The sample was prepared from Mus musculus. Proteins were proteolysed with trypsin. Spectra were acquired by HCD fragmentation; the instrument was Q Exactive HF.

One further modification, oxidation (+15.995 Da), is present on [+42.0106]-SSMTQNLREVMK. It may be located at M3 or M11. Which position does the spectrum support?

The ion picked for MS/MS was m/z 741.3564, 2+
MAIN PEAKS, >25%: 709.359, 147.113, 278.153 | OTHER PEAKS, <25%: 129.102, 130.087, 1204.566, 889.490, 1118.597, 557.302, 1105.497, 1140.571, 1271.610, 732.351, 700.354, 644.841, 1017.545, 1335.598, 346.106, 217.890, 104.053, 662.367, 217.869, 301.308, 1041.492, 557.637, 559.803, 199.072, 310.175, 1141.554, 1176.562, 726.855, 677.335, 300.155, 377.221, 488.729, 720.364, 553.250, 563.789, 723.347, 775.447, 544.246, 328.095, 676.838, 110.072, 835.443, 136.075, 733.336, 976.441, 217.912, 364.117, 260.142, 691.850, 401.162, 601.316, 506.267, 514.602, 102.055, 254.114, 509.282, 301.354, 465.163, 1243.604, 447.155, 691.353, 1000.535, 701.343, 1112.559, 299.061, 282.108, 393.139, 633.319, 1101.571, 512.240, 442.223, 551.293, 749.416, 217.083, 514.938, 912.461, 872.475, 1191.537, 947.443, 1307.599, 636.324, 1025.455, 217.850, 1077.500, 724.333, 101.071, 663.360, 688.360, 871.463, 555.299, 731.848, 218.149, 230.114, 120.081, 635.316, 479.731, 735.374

The position is M3, as in [+42.0106]-SSM[+15.9949]TQNLREVMK. Modification at M3 explains y2 at 278.153, y7 at 889.490 and b10 at 1204.566; modification at M11 does not.

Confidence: 0.99
Annotation:
mz,ion
147.113,y1
278.153,y2
377.221,y3
506.267,y4
662.367,y5
775.447,y6
889.490,y7
1017.545,y8
509.282,y8++
1118.597,y9
559.803,y9++
633.319,y10++
676.838,y11++
217.083,b2
364.117,b3
465.163,b4
976.441,b8
488.729,b8++
1105.497,b9
553.250,b9++
1204.566,b10
1335.598,b11
129.102,y1-H2O
130.087,y1-NH3
260.142,y2-H2O
872.475,y7-NH3
1000.535,y8-NH3
1101.571,y9-NH3
551.293,y9-NH3++
644.841,y11-CH4SO++
199.072,b2-H2O
346.106,b3-H2O
447.155,b4-H2O
479.731,b8-H2O++
1041.492,b9-CH4SO
544.246,b9-H2O++
1140.571,b10-CH4SO
1271.610,b11-CH4SO
102.055,a1
1077.500,a9
1176.562,a10
709.359,precursor-CH4SO++
732.351,precursor-H2O++
230.114,TQ internal
101.071,immonium Q
104.053,immonium M
677.335,y11++ 13C